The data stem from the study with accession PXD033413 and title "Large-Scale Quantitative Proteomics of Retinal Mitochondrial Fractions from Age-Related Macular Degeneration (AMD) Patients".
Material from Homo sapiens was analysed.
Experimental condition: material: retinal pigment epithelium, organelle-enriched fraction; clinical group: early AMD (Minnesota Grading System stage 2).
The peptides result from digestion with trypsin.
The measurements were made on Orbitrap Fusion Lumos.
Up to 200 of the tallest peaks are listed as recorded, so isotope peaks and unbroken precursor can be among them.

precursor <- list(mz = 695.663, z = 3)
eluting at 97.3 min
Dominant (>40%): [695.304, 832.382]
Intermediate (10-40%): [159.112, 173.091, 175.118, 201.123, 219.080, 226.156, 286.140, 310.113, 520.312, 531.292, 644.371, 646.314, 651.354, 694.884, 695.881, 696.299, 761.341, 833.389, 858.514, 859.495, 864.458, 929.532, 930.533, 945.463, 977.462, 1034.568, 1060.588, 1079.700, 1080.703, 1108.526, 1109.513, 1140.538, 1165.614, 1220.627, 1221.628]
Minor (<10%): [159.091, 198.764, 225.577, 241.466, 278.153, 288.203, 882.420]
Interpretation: AEGSEYQVLYIADDNEIR (90%)
Molecular formula: C90H137N23O34; Calculated monoisotopic mass: 2083.9698 Da; Share of listed intensity explained: 33%; Backbone bonds with an ion: 8 of 17; Species: Homo sapiens
Assignments:
a2 173.091
y1 175.118
y2 288.203
y4 531.292
y5 646.314
y6 761.341
y7 832.382
y7 isotope 833.389
y8 945.463
b9 977.462
y9 1108.526
b10 1140.538